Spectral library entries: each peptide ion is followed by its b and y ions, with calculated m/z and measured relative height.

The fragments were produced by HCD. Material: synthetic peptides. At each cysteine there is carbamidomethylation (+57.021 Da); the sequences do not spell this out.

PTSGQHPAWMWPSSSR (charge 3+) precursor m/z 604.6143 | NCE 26
175.119   3 (y1), 199.108   10 (b2), 267.138   18 (y5++), 304.643   2 (b6++), 360.177   4 (y6++), 388.688   23 (b8++),
436.215   4 (y4), 471.220   3 (b5), 481.728   26 (b9++), 533.268   100 (y5), 547.248   17 (b10++), 602.782   18 (y10++),
608.279   24 (b6), 640.287   13 (b11++), 719.347   32 (y6), 763.852   4 (y13++), 776.369   10 (b8), 807.368   56 (y14++),
850.388   18 (y7), 857.891   43 (y15++), 962.448   8 (b9), 1036.467   17 (y8), 1093.488   22 (b10), 1204.557   12 (y10),
1279.568   4 (b11)

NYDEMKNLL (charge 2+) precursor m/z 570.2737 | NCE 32
132.102   85 (y1), 245.186   25 (y2), 278.114   99 (b2), 359.229   12 (y3), 393.140   39 (b3), 487.324   62 (y4),
522.183   36 (b4), 618.364   47 (y5), 653.224   23 (b5), 747.407   39 (y6), 781.319   34 (b6), 862.434   94 (y7),
895.361   100 (b7), 1008.445   16 (b8)

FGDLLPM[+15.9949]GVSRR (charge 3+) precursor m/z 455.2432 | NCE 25
175.119   1 (y1), 205.097   14 (b2), 287.675   1 (y5++), 320.124   14 (b3), 361.192   1 (y6++), 409.719   33 (y7++),
418.252   1 (y3), 433.208   3 (b4), 466.261   21 (y8++), 522.803   29 (y9++), 546.292   2 (b5), 574.342   1 (y5),
580.316   50 (y10++), 608.827   100 (y11++), 818.430   1 (y7)